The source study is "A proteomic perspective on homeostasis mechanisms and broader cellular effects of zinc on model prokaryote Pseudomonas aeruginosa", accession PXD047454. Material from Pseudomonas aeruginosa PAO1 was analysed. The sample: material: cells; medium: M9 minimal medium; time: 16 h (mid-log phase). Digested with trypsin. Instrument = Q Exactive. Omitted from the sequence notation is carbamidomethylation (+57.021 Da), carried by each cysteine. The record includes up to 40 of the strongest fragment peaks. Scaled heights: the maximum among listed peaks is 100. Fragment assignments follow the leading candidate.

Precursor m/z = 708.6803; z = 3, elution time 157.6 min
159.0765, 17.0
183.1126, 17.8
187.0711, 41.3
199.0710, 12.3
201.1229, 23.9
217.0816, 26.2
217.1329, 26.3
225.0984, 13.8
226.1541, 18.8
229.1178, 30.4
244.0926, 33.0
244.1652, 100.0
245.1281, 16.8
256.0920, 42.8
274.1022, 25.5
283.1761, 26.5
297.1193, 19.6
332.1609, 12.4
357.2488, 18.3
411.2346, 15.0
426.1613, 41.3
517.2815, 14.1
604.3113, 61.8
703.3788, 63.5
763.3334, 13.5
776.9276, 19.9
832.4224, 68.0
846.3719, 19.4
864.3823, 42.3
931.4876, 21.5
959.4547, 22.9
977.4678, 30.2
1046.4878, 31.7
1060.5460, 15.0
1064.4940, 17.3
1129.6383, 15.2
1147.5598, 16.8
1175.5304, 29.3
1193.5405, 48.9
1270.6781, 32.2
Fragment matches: 244.1652 is y2 +PK, 357.2488 is y3 +L, 517.2815 is y4 +C, 604.3113 is y5 +S, 703.3788 is y6 +V, 832.4224 is y7 +E, 931.4876 is y8 +V, 1147.5598 is y10 +SE, 297.1193 is b4, 426.1613 is b5 +E, 763.3334 is b8 +ISH, 864.3823 is b9 +T, 977.4678 is b10 +I, 1064.4940 is b11 +S, 1193.5405 is b12 +E, 226.1541 is y2-H2O, 846.3719 is b9-H2O, 959.4547 is b10-H2O, 1046.4878 is b11-H2O, 1175.5304 is b12-H2O, 159.0765 is int(GE-CO), 183.1126 is int(IS-H2O), 187.0711 is int(GE), 199.0710 is int(SE-H2O), 201.1229 is int(IS), 217.0816 is int(SE), 225.0984 is int(SH), 229.1178 is int(EV), 244.0926 is int(GGE)
Putative IDs: {"(pyro)-QAGGEISHTISEVEVSCLPK": 0.99}
Bond coverage: 13 of 19
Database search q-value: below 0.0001
From protein: Large ribosomal subunit protein bL25 (rplY, Q9HVC4)
Protein positions: 122-141
Neutral mass: 2123.019 Da
Stretches of unproven order: Q1-G4, I6-H8, P19-K20